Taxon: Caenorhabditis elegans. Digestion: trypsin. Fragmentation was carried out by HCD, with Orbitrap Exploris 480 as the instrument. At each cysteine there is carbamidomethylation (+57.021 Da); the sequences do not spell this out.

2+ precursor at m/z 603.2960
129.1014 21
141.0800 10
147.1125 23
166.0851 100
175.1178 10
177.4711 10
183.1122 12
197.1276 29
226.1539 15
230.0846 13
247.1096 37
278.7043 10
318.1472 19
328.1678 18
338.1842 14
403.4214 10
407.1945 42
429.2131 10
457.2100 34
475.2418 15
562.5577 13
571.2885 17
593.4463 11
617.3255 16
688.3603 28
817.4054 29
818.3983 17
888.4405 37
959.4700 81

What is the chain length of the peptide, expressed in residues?
It has 13 residues.

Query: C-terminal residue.
Lysine (K)

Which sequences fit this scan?
VM[+15.9949]AAEAAAGSSPK (0.99)

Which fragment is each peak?
y1 147.1125; y5 475.2418; y7 617.3255; y8 688.3603; y9 817.4054; y10 888.4405; y11 959.4700; b2 247.1096; b3 318.1472; y1-H2O 129.1014; y2-H2O 226.1539; b2-CH4SO 183.1122

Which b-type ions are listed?
b2 and b3.

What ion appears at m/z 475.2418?
You are looking at y5 at m/z 475.2418, which corresponds to the last 5 residues (GSSPK), charge 1+.